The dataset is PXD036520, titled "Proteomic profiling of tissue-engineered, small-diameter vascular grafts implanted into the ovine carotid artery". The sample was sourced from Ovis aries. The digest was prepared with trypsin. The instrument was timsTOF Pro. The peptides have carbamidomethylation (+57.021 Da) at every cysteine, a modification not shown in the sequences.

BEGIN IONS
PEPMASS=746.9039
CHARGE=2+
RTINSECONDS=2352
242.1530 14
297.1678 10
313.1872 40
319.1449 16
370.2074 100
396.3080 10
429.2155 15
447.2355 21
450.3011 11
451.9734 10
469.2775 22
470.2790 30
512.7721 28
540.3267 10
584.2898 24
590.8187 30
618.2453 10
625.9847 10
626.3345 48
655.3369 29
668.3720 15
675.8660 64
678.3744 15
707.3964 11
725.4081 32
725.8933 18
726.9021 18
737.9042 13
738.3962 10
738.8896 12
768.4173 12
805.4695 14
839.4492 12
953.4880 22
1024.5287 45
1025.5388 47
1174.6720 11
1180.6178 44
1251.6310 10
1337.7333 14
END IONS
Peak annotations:
319.1449,y2
447.2355,y3
584.2898,y4
655.3369,y5
768.4173,y6
839.4492,y7
953.4880,y8
1024.5287,y9
512.7721,y9(2+)
1180.6178,y11
590.8187,y11(2+)
626.3345,y12(2+)
675.8660,y13(2+)
242.1530,b2
313.1872,b3
370.2074,b4
469.2775,b5
725.4081,b8
1174.6720,b12
1337.7333,b13
707.3964,b8-H2O
737.9042,parent-H2O(2+)
738.3962,parent-NH3(2+)
1025.5388,y9+i
Candidate peptides:
1. (+43.01)-VVAGVANALAHKYH	good
Molecular formula: C67H105N21O18; Precursor mass error: -0.9 ppm; Bond coverage: 13 of 13; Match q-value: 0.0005; Protein's organism: Ovis aries; Neutral mass: 1491.793 Da; Residues the ladder does not order: none